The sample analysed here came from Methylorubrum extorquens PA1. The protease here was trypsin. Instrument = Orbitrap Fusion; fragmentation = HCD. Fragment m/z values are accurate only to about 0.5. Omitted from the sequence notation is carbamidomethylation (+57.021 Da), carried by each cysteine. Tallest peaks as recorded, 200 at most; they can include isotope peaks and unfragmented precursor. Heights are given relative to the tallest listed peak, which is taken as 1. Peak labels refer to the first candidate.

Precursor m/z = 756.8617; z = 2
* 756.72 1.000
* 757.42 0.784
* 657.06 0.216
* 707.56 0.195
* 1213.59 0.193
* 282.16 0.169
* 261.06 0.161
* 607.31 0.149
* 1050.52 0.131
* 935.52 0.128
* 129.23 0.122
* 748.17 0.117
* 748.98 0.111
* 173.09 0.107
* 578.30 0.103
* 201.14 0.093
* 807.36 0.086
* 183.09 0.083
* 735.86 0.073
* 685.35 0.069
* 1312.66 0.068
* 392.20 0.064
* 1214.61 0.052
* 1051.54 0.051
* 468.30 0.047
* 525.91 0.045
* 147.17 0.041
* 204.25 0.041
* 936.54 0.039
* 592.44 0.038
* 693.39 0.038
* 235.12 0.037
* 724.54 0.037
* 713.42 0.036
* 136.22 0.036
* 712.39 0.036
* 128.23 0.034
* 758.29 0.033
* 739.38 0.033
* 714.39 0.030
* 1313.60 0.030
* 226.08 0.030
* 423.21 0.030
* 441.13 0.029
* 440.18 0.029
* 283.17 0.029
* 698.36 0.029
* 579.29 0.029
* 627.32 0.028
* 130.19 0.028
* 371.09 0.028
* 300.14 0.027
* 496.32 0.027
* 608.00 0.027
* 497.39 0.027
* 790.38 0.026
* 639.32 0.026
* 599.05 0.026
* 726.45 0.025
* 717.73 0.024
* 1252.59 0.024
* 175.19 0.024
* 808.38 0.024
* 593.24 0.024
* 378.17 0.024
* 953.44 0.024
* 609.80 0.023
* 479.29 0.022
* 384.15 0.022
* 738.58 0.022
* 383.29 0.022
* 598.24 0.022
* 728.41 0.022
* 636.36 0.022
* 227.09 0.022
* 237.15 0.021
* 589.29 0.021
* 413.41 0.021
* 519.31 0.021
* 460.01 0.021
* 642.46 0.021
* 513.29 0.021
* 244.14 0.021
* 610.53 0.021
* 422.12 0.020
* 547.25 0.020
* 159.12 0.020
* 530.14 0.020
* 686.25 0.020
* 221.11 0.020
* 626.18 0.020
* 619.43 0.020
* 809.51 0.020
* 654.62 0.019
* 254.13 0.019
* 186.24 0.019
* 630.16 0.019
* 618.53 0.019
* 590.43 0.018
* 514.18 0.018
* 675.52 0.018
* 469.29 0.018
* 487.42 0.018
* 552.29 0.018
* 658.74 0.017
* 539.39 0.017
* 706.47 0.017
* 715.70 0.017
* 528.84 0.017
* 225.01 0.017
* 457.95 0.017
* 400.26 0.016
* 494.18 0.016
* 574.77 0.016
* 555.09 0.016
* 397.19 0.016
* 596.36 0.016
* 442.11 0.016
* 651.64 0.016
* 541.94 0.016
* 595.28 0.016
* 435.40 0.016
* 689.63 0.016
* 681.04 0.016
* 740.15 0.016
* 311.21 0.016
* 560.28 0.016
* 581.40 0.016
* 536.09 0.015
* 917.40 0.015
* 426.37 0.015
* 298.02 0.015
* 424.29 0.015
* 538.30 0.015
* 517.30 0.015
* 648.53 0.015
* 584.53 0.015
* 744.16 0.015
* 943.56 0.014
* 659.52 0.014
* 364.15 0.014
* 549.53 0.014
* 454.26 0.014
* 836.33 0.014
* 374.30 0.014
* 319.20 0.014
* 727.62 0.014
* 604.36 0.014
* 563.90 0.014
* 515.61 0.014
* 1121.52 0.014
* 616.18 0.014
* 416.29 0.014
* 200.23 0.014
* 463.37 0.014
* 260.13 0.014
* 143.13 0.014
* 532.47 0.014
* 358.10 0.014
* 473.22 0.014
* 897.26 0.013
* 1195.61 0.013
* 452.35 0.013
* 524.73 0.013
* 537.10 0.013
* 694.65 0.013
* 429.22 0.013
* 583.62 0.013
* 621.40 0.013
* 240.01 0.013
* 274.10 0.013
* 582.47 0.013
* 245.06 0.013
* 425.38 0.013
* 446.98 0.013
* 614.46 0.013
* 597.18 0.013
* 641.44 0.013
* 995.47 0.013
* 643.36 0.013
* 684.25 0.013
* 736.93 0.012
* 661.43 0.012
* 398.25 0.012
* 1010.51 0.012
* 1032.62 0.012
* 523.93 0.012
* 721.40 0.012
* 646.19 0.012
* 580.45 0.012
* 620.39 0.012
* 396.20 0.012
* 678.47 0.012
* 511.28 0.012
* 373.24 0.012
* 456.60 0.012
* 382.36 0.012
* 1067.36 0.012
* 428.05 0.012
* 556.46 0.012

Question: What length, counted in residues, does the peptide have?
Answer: Peptide length = 13 residues.

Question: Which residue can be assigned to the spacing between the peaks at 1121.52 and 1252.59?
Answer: The step is 131.07; methionine (M) has residue mass 131.04 and matches it.

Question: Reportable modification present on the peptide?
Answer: No modifications to list.

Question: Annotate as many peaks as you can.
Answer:
147.17 y1
204.25 y2
261.06 y3
392.20 y4
693.39 y6
807.36 y7
935.52 y8
1050.52 y9
525.91 y9++
1213.59 y10
607.31 y10++
1312.66 y11
657.06 y11++
707.56 y12++
201.14 b2
300.14 b3
463.37 b4
706.47 b6
1121.52 b9
1252.59 b10
244.14 y3-NH3
790.38 y7-NH3
1195.61 y10-H2O
183.09 b2-H2O
282.16 b3-H2O
173.09 a2
578.30 y5 or b5
748.17 p-H2O++
136.22 imm(Y)
159.12 imm(W)
808.38 y7 iso1
936.54 y8 iso1
1051.54 y9 iso1
1214.61 y10 iso1
1313.60 y11 iso1

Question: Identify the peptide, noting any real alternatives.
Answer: VTVYDKNDWMGGK
ID confidence: 99%

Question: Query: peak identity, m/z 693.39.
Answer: m/z 693.39 is due to y6, that is, the last 6 residues (DWMGGK), charge 1+.

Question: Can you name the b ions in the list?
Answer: b2, b3, b4, b6, b9 and b10.

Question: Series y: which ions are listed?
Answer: y1, y2, y3, y4, y6, y7, y8, y9, y10, y11 and y12.